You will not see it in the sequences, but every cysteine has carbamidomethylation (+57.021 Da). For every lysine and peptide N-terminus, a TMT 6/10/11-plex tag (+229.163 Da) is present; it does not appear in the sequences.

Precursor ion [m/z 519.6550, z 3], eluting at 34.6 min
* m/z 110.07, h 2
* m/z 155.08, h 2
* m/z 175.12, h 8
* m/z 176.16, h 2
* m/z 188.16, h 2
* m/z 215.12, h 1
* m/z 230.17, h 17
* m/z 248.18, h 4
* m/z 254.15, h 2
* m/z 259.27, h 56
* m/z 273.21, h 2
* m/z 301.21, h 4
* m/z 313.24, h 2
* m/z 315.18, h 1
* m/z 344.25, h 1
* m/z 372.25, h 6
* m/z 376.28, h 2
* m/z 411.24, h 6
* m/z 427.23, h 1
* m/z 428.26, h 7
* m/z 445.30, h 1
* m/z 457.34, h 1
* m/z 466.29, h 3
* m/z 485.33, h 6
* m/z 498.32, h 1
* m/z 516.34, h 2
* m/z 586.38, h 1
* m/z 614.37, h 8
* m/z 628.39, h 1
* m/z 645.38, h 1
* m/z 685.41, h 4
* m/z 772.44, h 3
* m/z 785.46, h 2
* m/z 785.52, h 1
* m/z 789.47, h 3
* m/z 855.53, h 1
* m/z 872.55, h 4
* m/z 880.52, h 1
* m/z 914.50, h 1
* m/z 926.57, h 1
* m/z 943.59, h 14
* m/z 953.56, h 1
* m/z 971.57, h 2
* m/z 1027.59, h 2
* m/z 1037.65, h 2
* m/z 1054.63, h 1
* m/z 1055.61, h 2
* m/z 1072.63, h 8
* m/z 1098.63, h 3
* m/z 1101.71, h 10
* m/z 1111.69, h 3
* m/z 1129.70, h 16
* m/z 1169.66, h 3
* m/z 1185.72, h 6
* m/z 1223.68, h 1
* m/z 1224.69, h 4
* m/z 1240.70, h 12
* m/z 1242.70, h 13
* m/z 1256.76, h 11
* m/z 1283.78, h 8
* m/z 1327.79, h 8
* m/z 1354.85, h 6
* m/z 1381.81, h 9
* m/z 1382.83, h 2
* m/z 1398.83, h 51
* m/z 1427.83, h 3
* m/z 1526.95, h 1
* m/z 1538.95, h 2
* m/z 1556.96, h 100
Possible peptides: {"AAIEASKPGVR": "99%"}
PTMs: only the fixed ones
Explained intensity: 56%
Bonds covered: 9 of 10
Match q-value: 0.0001
Order not shown by the fragments: P8-G9
Ions assigned:
  1556.96 prec
  230.17 intact tag
  1129.70 b7
  943.59 y7
  1256.76 y10
  1101.71 a7
  175.12 y1
  1072.63 y8
  1283.78 b9
  614.37 b4
  428.26 y4
  372.25 b2
  411.24 y4-NH3
  1185.72 y9
  485.33 b3
  301.21 b1
  685.41 b5
  872.55 y6
  772.44 b6
  1111.69 b7-H2O
  516.34 ASK internal
  273.21 a1
  1055.61 y8-NH3
  254.15 PGV internal
  926.57 y7-NH3
  1054.63 y8-H2O
  785.52 y5
  457.34 a3
  344.25 a2
  855.53 y6-NH3
  498.32 ASK-H2O internal
  586.38 a4
  645.38 EASK internal

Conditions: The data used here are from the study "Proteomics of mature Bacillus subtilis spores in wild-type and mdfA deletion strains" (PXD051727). Source species: Bacillus subtilis PY79. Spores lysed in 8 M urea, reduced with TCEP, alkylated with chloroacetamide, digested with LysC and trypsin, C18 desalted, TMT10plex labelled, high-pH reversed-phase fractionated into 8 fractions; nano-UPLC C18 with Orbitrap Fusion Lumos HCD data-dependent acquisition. Recorded for this sample: strain: PY79; material: mature spores; extract: high pH reversed-phase peptide fraction; fraction: 6. The peptides come from proteins digested with trypsin.